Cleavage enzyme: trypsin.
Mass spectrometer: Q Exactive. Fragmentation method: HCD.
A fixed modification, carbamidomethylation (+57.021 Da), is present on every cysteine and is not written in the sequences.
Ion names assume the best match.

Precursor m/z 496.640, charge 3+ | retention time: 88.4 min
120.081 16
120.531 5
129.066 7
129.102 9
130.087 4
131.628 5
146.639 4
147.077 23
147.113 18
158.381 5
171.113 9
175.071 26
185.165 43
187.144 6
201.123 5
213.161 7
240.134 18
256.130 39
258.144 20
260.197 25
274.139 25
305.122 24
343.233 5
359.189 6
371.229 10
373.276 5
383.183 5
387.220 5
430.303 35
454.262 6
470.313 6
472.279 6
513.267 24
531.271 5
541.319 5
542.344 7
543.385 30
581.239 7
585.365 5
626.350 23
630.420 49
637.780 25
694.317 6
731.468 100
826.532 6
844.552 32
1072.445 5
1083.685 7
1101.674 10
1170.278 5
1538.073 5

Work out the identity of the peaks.
y1-H2O: 129.102
y1-NH3: 130.087
a2: 147.077
y1: 147.113
internal IG: 171.113
b2: 175.071
internal VI-CO: 185.165
y3^2: 187.144
internal SI: 201.123
internal VI: 213.161
internal IGS-H2O: 240.134
b3-H2O: 256.130
internal IGS: 258.144
y2: 260.197
b3: 274.139
internal TSLG: 359.189
internal IGSI: 371.229
y3: 373.276
b4: 387.220
y4: 430.303
y9-H2O^2: 470.313
b6-H2O: 513.267
b6: 531.271
y11-H2O^2: 542.344
y5: 543.385
b7-H2O: 626.350
y6: 630.420
y7: 731.468
y8-H2O: 826.532
y8: 844.552
y11-H2O: 1083.685
y11: 1101.674

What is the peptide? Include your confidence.
SSVIGSILTSLGLLK [0.99]